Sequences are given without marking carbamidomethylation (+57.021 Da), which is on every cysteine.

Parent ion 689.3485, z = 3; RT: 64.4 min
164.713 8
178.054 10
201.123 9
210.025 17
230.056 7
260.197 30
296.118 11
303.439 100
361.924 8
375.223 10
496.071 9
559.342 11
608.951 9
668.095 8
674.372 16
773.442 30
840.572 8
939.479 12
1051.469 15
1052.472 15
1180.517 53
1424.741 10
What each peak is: [(260.197, "y2 +LK"), (375.223, "y3 +D"), (559.342, "y5 +LA"), (674.372, "y6 +D"), (773.442, "y7 +V"), (939.479, "y16^2"), (1051.469, "b9"), (1180.517, "b10 +E"), (1052.472, "b9+i")]
First choice: STYIREDADEIVDLADLK
Estimated confidence: high, 90%
Monoisotopic mass: 2065.0215 Da
Intensity explained: 47%
Cleavages seen: 8 of 17
Taxon: Drosophila virilis
Precursor neutral mass: 2065.024 Da
Residues the ladder does not order: S1-T2, Y3-D9, L14-A15, L17-K18

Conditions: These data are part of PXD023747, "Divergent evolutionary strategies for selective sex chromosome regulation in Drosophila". Sample organism: Drosophila virilis. Conditions of this sample: treatment: FLAG pull-down of MSL2vir-FLAG; extract: anti-FLAG affinity purification, on-bead tryptic digest. Proteolysis: trypsin. Precursors were fragmented using HCD; instrument: Q Exactive HF.